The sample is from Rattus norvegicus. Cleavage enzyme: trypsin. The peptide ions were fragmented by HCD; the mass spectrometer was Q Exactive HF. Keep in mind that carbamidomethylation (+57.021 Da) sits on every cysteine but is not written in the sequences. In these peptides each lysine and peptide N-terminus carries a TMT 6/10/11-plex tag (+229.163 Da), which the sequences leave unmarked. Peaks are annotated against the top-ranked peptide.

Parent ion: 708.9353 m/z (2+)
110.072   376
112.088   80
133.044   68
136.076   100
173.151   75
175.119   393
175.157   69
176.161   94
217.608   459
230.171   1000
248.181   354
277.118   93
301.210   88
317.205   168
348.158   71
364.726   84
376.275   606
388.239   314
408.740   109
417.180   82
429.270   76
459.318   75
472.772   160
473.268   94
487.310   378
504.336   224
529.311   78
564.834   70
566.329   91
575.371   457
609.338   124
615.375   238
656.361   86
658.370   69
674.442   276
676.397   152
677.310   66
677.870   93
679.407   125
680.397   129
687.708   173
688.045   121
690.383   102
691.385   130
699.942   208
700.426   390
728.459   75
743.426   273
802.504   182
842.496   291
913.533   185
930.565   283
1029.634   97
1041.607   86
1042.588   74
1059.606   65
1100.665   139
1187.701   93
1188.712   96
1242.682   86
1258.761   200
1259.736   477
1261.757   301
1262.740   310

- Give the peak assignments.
  376.275 y1 +K, 504.336 y2 +Q, 575.371 y3 +A, 674.442 y4 +V, 802.504 y5 +Q, 930.565 y6 +Q, 1029.634 y7 +V, 1100.665 y8 +A, 317.205 b1 +S, 388.239 b2 +A, 487.310 b3 +V, 615.375 b4 +Q, 743.426 b5 +Q, 842.496 b6 +V, 913.533 b7 +A, 1041.607 b8 +Q, 459.318 a3, 700.426 precursor-NH3(2+), 230.171 whole tag

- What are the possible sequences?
  SAVQQVAQK
How sure: 99%

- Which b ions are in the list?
  b1, b2, b3, b4, b5, b6, b7 and b8.

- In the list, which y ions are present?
  y1, y2, y3, y4, y5, y6, y7 and y8.

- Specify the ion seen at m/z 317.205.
  The peak at m/z 317.205 is the ion b1, which here means the first residue (S), charge 1+.

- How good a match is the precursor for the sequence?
  Calculated m/z 708.9324 implies an error of +4.1 ppm.